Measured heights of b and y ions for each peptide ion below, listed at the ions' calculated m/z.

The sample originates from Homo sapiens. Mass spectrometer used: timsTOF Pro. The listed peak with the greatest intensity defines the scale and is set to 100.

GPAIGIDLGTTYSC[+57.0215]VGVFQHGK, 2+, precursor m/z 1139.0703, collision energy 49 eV
226.119	100	b3
341.193	63	y3
469.252	99	y4
509.308	15	b6
616.320	76	y5
624.335	97	b7
737.419	58	b8
772.410	34	y7
1118.541	42	y10

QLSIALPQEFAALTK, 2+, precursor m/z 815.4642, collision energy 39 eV
242.150	22	b2
248.160	73	y2
329.182	50	b3
361.245	43	y3
432.282	38	y4
442.266	45	b4
503.319	48	y5
513.303	52	b5
626.387	68	b6
650.387	45	y6
779.430	52	y7
851.499	40	b8
907.488	38	y8
980.541	22	b9
1004.541	100	y9
1117.625	56	y10
1127.609	47	b10
1188.662	44	y11
1301.746	38	y12
1388.778	8	y13

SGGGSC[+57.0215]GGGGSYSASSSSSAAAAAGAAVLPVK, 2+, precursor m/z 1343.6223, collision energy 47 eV
343.234	90	y3
456.318	16	y4
506.166	52	b6
563.188	86	b7
626.424	40	y6
754.482	81	y8
896.556	38	y10
984.348	68	b12
1109.668	21	y13
1196.700	100	y14
1283.732	40	y15
1403.513	46	b17

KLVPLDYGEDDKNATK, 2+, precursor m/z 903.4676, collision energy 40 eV
341.255	100	b3
561.336	27	y5
666.419	29	b6
676.362	28	y6
829.482	25	b7
920.432	38	y8
1465.681	41	y13

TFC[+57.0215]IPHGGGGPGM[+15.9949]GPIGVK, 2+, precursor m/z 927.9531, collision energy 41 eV
249.123	47	b2
303.203	100	y3
409.154	99	b3
416.287	25	y4
522.238	44	b4
570.361	42	y6
717.396	33	y7
756.350	52	b6
813.371	23	b7
871.471	66	y9
927.414	27	b9
928.492	75	y10
1081.488	65	b11
1099.557	49	y13
1333.668	62	y15

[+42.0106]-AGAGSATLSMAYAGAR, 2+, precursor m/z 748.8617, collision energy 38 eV
242.114	49	b3
246.156	82	y2
303.178	97	y3
374.215	36	y4
537.278	53	y5
608.315	100	y6
889.408	76	b10
960.445	78	b11
1123.509	20	b12
1255.610	82	y13